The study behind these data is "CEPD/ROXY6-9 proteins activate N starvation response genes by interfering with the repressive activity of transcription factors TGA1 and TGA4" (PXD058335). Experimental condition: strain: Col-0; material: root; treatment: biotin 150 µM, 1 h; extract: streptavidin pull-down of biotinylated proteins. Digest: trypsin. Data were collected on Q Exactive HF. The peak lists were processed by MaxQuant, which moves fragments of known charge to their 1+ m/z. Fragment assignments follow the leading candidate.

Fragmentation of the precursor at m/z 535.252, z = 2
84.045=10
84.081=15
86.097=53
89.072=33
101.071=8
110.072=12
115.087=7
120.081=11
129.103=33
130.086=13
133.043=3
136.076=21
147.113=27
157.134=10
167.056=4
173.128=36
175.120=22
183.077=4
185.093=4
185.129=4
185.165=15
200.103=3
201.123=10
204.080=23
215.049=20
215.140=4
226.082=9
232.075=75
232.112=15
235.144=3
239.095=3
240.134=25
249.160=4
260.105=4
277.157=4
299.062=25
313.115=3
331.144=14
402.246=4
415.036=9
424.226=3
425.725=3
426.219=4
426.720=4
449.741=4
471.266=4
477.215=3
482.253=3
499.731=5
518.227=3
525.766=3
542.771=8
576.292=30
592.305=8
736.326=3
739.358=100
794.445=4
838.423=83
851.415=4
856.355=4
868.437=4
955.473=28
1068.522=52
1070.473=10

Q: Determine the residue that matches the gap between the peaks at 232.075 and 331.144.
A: The spacing of 99.069 matches valine (V), whose residue mass is 99.068.

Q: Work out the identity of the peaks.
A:
* 84.05 = imm Q-NH3
* 101.07 = imm Q
* 133.04 = imm C(cam)
* 136.08 = imm Y
* 175.12 = y1
* 204.08 = a2
* 232.08 = b2
* 331.14 = b3
* 402.25 = y3
* 499.73 = y7(2+)
* 576.29 = y4
* 739.36 = y5
* 838.42 = y6

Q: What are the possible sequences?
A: AC[+57.0215]VYC[+71.0371]QVR
Conf.: 90%

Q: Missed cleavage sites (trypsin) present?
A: No site was missed.

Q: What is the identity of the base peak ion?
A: m/z 739.358 is y5: the last 5 residues (YCQVR), charge 1+.